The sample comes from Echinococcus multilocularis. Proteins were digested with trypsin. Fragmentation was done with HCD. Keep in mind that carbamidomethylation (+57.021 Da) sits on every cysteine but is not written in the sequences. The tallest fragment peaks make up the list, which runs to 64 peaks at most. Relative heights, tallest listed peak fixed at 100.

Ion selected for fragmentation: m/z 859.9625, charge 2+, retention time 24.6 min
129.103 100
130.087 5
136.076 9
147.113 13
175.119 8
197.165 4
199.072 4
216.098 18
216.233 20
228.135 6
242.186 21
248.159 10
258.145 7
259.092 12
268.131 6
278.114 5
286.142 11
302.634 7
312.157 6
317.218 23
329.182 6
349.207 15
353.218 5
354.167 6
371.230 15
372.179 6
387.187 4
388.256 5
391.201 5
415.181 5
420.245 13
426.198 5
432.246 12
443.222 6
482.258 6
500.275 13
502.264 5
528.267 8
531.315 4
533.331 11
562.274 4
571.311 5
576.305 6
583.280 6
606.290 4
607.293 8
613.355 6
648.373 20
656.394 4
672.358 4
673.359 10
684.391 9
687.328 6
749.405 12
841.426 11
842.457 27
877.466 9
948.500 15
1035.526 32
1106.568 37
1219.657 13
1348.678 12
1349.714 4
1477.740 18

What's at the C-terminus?
Lysine, symbol K.

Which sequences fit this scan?
LKEELASAQSELATTK
How sure: 0.99

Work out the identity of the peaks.
129.103 = y1-18, 130.087 = y1-17, 147.113 = y1, 216.098 = int QS, 242.186 = b2, 248.159 = y2, 258.145 = int KE, 259.092 = int EE, 349.207 = y3, 353.218 = b3-18, 354.167 = int EEL-18, 371.230 = b3, 372.179 = int EEL, 387.187 = int KEE, 420.245 = y4, 482.258 = b4-18, 500.275 = b4, 533.331 = y5, 613.355 = b5, 656.394 = a6, 684.391 = b6, 749.405 = y7, 842.457 = b8, 877.466 = y8, 948.500 = y9, 1035.526 = y10, 1106.568 = y11, 1219.657 = y12, 1348.678 = y13, 1477.740 = y14

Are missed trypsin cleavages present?
1, C-terminal to K2.

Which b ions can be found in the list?
b2, b3, b4, b5, b6 and b8.

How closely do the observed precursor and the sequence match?
Using the theoretical m/z of 859.9622, one obtains an error of +0.4 ppm.